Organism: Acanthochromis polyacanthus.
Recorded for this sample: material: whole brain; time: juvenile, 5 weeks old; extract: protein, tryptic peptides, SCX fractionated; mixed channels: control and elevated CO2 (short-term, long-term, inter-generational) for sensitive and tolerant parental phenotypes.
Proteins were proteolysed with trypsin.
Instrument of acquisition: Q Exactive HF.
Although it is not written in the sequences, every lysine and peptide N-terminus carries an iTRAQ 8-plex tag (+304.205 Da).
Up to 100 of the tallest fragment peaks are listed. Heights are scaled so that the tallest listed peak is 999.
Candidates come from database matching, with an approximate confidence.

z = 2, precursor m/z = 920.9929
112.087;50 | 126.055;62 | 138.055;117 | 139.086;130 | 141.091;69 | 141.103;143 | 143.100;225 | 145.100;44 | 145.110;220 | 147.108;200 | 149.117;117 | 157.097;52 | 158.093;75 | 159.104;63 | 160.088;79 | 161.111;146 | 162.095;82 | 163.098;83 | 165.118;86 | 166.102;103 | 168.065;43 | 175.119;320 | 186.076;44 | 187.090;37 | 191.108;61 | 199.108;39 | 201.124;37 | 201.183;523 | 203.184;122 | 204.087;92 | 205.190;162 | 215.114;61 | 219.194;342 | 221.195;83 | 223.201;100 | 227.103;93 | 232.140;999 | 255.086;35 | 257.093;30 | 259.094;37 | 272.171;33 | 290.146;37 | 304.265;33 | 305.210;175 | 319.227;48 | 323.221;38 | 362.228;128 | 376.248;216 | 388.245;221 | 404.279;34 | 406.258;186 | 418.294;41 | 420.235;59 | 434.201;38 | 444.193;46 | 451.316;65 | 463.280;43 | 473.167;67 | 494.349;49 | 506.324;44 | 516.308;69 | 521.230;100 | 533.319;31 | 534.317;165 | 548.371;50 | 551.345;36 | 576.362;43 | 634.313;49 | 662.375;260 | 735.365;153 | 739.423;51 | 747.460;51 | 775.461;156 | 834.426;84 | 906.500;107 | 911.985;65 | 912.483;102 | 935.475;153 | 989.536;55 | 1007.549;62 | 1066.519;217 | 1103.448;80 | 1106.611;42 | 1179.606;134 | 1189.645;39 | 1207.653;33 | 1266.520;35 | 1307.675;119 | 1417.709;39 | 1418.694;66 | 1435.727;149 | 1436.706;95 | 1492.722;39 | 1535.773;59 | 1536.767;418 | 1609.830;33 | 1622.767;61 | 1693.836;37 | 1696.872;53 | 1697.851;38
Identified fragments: [(112.087, "immonium R-NH3"), (158.093, "y(1)-NH3"), (175.119, "y(1)"), (215.114, "y(2)-NH3"), (232.140, "y(2)"), (305.210, "cleaved tag"), (406.258, "b(1)"), (434.201, "y(4)"), (506.324, "a(2)"), (516.308, "b(2)-H2O"), (521.230, "y(5)"), (534.317, "b(2)"), (634.313, "y(6)"), (662.375, "b(3)"), (735.365, "y(7)"), (747.460, "a(4)"), (775.461, "b(4)"), (834.426, "y(8)"), (906.500, "b(5)"), (911.985, "p-H2O++"), (912.483, "p-NH3++"), (935.475, "y(9)"), (989.536, "b(6)-H2O"), (1007.549, "b(6)"), (1066.519, "y(10)"), (1106.611, "b(7)"), (1179.606, "y(11)"), (1189.645, "b(8)-H2O"), (1207.653, "b(8)"), (1307.675, "y(12)"), (1417.709, "y(13)-H2O"), (1418.694, "y(13)-NH3"), (1435.727, "y(13)"), (1609.830, "b(12)")]
First choice: TQQLMTVTLSSDGR, confident
PTMs: only the fixed ones
Monoisotopic mass: 1839.9667 Da
Mass error: +2.5 ppm
Intensity explained: 42%
Bond coverage: 12 of 13
Source protein: Dihydrolipoamide acetyltransferase component of pyruvate dehydrogenase complex (A0A3Q1GUR3)
Residues: 454-467
Organism: Acanthochromis polyacanthus
Precursor neutral mass: 1839.971 Da
Order taken from the database: S11-D12